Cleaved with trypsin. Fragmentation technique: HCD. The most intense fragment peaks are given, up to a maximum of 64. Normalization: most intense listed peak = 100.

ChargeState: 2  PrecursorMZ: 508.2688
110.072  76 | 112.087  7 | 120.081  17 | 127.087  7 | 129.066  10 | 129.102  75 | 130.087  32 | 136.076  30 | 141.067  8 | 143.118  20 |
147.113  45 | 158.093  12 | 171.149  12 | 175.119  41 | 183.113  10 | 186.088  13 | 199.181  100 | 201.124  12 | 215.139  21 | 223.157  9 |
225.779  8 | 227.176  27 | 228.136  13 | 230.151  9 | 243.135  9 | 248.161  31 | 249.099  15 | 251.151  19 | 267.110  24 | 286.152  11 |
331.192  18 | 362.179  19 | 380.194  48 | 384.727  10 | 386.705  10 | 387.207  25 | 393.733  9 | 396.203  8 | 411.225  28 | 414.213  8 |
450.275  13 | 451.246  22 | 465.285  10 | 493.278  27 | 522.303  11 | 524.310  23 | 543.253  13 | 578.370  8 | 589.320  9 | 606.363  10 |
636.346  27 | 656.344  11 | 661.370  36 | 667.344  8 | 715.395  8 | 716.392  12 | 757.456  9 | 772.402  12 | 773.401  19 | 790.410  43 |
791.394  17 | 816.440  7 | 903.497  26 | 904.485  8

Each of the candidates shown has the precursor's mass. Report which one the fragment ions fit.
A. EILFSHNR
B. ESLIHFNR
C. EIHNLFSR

C fits best.

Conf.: highly likely
Interpreted peaks: 110.072 (H immonium) | 112.087 (R-NH3 immonium) | 120.081 (F immonium) | 158.093 (y1-NH3) | 175.119 (y1) | 215.139 (a2) | 243.135 (b2) | 362.179 (b3-H2O) | 380.194 (b3) | 387.207 (y6++) | 522.303 (y4) | 636.346 (y5) | 773.401 (y6)